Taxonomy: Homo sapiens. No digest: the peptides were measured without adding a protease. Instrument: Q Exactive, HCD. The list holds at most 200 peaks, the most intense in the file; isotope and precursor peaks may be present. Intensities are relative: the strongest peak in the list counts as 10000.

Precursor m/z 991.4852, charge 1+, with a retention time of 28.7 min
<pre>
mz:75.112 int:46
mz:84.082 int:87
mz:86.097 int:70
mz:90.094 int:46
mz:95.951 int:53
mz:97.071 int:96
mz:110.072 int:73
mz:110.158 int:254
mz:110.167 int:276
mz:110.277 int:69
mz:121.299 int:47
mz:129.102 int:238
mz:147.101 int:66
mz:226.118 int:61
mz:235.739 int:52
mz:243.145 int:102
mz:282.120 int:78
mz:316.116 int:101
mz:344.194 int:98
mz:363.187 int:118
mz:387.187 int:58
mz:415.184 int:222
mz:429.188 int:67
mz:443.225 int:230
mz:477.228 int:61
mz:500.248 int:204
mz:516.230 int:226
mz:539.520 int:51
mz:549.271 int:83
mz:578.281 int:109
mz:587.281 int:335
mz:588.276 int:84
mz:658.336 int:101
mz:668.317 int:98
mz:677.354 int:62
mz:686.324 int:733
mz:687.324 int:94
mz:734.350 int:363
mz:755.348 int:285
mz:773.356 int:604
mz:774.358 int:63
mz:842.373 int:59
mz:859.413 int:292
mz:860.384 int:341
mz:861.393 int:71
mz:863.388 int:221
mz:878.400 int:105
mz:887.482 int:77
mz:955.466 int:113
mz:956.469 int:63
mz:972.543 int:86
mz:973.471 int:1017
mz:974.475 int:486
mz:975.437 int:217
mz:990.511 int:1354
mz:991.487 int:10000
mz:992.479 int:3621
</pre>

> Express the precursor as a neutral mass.
A neutral mass of 990.478 Da follows from (m/z − 1.00728) × 1.

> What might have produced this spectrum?
KEFSGHSSL (secure, 99%)

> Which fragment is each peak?
443.225 is y4, 500.248 is y5, 587.281 is y6, 734.350 is y7, 863.388 is y8, 549.271 is b5, 686.324 is b6, 773.356 is b7, 860.384 is b8, 668.317 is b6-H2O, 755.348 is b7-H2O, 842.373 is b8-H2O, 658.336 is a6, 973.471 is precursor-H2O, 991.487 is precursor, 282.120 is internal SGH, 429.188 is internal FSGH, 84.082 is Imm-K-NH3, 86.097 is Imm-L/I, 110.072 is Imm-H, 687.324 is b6 isotope, 774.358 is b7 isotope, 861.393 is b8 isotope, 974.475 is precursor-H2O isotope

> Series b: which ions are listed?
b5, b6, b7 and b8.

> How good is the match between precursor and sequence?
Error +0.9 ppm vs. calculated m/z 991.4843.

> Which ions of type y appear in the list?
y4, y5, y6, y7 and y8.

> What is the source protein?
Zinc finger protein 766 (ZNF766, Q5HY98), residues 334 to 342.